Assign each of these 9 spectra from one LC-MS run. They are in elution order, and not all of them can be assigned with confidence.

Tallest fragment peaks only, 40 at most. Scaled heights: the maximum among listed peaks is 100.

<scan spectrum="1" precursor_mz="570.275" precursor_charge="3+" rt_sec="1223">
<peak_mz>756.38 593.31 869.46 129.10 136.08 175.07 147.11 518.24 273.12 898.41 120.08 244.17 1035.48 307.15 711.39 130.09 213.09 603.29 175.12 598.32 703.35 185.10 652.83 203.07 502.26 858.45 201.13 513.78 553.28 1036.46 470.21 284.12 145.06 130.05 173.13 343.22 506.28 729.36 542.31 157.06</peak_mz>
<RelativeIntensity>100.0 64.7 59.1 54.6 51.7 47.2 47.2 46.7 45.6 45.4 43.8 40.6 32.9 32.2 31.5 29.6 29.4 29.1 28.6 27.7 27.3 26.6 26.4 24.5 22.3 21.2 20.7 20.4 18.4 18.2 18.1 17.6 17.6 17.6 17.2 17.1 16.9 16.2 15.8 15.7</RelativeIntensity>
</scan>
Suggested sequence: DSTTVAVHGEEIYC[+57.0215]K, near certain
Backbone bonds with an ion: 9 of 14; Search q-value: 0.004; Neutral mass: 1707.803 Da; Cleavage: one end was not made by the enzyme
Explained peaks:
y1 147.11
y2 307.15
y3 470.21
y7 898.41
y8 1035.48
y8++ 518.24
y10++ 603.29
y11++ 652.83
y12++ 703.35
b2 203.07
y1-H2O 129.10
y1-NH3 130.09
a2 175.07
Y immonium 136.08

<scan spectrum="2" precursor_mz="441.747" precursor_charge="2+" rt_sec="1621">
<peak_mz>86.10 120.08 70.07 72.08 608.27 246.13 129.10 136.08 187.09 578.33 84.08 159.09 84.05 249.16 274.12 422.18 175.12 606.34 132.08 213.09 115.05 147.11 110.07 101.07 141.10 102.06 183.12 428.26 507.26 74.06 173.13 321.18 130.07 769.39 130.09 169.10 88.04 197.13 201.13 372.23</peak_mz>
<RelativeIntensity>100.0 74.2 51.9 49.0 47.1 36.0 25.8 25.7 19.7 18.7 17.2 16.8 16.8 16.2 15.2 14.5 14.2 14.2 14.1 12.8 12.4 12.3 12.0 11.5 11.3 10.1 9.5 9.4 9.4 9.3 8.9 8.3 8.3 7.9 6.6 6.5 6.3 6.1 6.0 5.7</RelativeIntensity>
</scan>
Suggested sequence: IYVWSSK, very likely
Backbone bonds with an ion: 5 of 6; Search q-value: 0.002; Neutral mass: 881.479 Da; Cleavage: one end was not made by the enzyme
Explained peaks:
y1 147.11
y3 321.18
y4 507.26
y5 606.34
y6 769.39
y1-H2O 129.10
y1-NH3 130.09
a2 249.16
V immonium 72.08
K-NH3 immonium 84.08
L/I immonium 86.10
Y immonium 136.08
W immonium 159.09

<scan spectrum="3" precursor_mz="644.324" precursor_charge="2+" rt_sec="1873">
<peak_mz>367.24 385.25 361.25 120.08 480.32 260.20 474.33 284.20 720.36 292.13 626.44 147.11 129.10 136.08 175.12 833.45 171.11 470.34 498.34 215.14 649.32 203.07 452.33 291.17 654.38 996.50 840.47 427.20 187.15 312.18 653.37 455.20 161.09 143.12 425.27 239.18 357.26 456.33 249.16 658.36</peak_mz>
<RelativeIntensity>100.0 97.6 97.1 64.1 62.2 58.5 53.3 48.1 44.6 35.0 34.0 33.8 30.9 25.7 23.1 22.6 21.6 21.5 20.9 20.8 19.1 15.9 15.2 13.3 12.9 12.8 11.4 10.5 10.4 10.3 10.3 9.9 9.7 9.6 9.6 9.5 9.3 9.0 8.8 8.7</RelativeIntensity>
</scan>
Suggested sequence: SGFYIASGDVSGK, near certain
Backbone bonds with an ion: 6 of 12; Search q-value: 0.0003; Neutral mass: 1286.633 Da; Cleavage: one end was not made by the enzyme
Explained peaks:
y1 147.11
y3 291.17
y7 649.32
y8 720.36
y9 833.45
y10 996.50
b3 292.13
b4 455.20
y1-H2O 129.10
a4 427.20
F immonium 120.08
Y immonium 136.08

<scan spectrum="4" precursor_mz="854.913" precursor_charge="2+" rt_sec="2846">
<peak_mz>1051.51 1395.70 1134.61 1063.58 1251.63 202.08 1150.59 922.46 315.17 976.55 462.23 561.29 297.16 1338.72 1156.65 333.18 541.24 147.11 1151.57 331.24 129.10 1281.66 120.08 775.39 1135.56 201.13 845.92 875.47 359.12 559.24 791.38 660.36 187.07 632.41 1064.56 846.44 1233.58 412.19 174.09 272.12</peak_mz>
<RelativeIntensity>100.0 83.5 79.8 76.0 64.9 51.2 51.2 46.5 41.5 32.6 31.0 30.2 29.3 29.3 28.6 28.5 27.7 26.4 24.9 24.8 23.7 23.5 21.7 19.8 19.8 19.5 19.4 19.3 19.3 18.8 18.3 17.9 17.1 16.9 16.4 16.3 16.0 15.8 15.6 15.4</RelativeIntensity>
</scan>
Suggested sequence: VGDGETVEFDVVEGEK, near certain
Backbone bonds with an ion: 10 of 15; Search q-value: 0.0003; Neutral mass: 1707.811 Da; Cleavage: one end was not made by the enzyme
Explained peaks:
y1 147.11
y3 333.18
y4 462.23
y6 660.36
y7 775.39
y8 922.46
y9 1051.51
y10 1150.59
y11 1251.63
b3 272.12
b6 559.24
y3-H2O 315.17
b6-H2O 541.24
a2 129.10
F immonium 120.08

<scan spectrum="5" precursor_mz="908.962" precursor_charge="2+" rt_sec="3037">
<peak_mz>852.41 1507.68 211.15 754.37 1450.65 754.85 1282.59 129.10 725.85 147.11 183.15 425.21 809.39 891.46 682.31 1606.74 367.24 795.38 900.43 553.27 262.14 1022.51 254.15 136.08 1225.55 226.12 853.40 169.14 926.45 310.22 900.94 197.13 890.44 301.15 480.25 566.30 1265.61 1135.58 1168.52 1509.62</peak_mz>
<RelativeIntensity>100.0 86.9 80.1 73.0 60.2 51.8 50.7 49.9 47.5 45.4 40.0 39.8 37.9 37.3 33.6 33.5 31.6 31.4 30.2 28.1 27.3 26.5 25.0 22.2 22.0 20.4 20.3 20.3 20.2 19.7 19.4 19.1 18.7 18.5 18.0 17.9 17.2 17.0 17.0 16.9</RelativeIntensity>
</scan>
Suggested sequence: LPVGPAGGNQMLEQYDK, near certain
Backbone bonds with an ion: 14 of 16; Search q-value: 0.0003; Neutral mass: 1815.909 Da; Cleavage: one end was not made by the enzyme
Explained peaks:
y1 147.11
y2 262.14
y3 425.21
y4 553.27
y5 682.31
y6 795.38
y7 926.45
y9 1168.52
y10 1225.55
y11 1282.59
y13 1450.65
y13++ 725.85
y14 1507.68
y14++ 754.37
y15 1606.74
y16++ 852.41
b2 211.15
b3 310.22
b4 367.24
b10 891.46
b11 1022.51
b12 1135.58
y1-H2O 129.10
a2 183.15
parent-NH3++ 900.43
PV-CO internal 169.14
PV internal 197.13
GPA internal 226.12
PVG internal 254.15
Y immonium 136.08

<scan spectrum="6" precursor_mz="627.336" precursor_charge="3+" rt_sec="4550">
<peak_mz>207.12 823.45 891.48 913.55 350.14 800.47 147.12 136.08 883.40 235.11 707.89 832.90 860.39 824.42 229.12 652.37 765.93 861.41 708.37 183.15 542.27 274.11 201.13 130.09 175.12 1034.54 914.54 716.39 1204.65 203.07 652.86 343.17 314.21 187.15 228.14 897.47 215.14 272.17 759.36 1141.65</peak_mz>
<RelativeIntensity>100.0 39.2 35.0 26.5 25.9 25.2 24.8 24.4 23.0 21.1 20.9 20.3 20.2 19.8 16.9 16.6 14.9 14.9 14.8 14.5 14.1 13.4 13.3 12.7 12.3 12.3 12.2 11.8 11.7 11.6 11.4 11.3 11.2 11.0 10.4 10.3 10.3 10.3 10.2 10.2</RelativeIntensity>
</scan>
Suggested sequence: SFDVQVGLHELLGHGSGK, near certain
Backbone bonds with an ion: 9 of 17; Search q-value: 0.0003; Neutral mass: 1878.986 Da; Cleavage: one end was not made by the enzyme
Explained peaks:
y1 147.12
y6 542.27
y9 897.47
y10 1034.54
y12 1204.65
y13++ 652.37
y14++ 716.39
y15++ 765.93
y16++ 823.45
b2 235.11
b3 350.14
y1-NH3 130.09
y14-NH3++ 707.89
a2 207.12
VQ internal 228.14

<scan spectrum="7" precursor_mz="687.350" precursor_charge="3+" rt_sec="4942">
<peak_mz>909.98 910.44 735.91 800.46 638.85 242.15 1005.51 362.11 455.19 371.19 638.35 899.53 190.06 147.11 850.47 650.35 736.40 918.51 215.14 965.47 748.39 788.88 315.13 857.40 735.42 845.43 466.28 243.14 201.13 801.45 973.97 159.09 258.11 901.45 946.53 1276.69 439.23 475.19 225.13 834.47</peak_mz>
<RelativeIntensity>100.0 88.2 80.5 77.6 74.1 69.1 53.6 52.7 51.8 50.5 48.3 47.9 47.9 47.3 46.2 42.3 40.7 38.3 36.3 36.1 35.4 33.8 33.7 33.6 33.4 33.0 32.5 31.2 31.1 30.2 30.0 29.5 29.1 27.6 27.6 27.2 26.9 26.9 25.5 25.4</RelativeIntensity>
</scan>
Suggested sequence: IQEIIEQLDVTTSEYEK + a sodium ion in place of a proton (+21.982 Da) (site open), toss-up
Neutral mass: 2059.028 Da
Explained peaks:
y1 147.11
y3 439.23
y7 857.40
y13++ 788.88
y14++ 845.43
y16++ 973.97
b2 242.15
b3 371.19
y15-NH3++ 901.45
y16-NH3++ 965.47
b2-NH3 225.13
b4-H2O 466.28

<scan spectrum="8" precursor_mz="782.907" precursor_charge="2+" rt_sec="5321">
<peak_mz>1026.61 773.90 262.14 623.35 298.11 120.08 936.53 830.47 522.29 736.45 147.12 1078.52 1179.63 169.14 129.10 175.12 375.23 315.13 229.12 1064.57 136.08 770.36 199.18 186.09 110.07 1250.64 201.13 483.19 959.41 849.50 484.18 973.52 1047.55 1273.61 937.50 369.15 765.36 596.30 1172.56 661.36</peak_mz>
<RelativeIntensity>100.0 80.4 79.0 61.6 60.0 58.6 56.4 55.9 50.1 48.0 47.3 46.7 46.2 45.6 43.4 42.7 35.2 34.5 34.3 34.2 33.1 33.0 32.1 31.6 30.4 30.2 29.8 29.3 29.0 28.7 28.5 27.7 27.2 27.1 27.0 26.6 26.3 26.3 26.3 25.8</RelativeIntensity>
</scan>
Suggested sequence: QGEADQSLLTFIDK, near certain
Backbone bonds with an ion: 10 of 13; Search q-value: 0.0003; Neutral mass: 1563.799 Da; Cleavage: one end was not made by the enzyme
Explained peaks:
y1 147.12
y2 262.14
y3 375.23
y4 522.29
y5 623.35
y7 849.50
y8 936.53
y10 1179.63
y11 1250.64
b2 186.09
b3 315.13
y1-H2O 129.10
b3-NH3 298.11
b5-H2O 483.19
b5-NH3 484.18
b11-H2O 1172.56
parent-H2O++ 773.90
SL internal 201.13
ID internal 229.12
F immonium 120.08

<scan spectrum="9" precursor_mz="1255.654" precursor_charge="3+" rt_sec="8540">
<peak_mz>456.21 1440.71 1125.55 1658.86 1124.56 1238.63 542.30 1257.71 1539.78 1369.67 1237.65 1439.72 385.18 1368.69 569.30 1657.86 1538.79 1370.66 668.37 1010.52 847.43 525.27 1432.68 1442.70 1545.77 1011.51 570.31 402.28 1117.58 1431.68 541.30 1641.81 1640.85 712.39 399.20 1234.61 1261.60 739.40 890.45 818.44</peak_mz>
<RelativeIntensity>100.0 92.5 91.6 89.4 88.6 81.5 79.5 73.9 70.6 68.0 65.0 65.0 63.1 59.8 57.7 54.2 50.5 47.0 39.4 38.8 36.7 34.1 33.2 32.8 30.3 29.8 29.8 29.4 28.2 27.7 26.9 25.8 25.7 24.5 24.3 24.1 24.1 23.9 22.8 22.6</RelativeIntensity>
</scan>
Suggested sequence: IIPDSVSIQYNEQGLPTGEAIVAMINYNEAMAAIK picked at isotope +1, toss-up; alternatively IIPDSVSIQYN[+0.9840]EQGLPTGEAIVAMINYNEAMAAIK, long shot
The extra dalton could be deamidation or an isotope peak.
Neutral mass: 3763.940 Da (M+1 peak)
Explained peaks under the best match:
y4 402.28
y8 847.43
y9 1010.52
y10 1124.56
y11 1237.65
y12 1368.69
y13 1439.72
y14 1538.79
b7 712.39
b15 1657.86
b15-NH3 1640.85
PTGE internal 385.18
PTGEA internal 456.21
PTGEAI internal 569.30
y13 13C 1440.71
b15 13C 1658.86

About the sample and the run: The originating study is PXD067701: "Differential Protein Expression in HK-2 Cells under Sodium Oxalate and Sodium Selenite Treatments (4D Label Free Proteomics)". The sample material stems from Homo sapiens. The sample: strain: HK-2; material: cells; treatment: sodium oxalate. Protease used: trypsin. How were the spectra acquired? On Q Exactive, using HCD.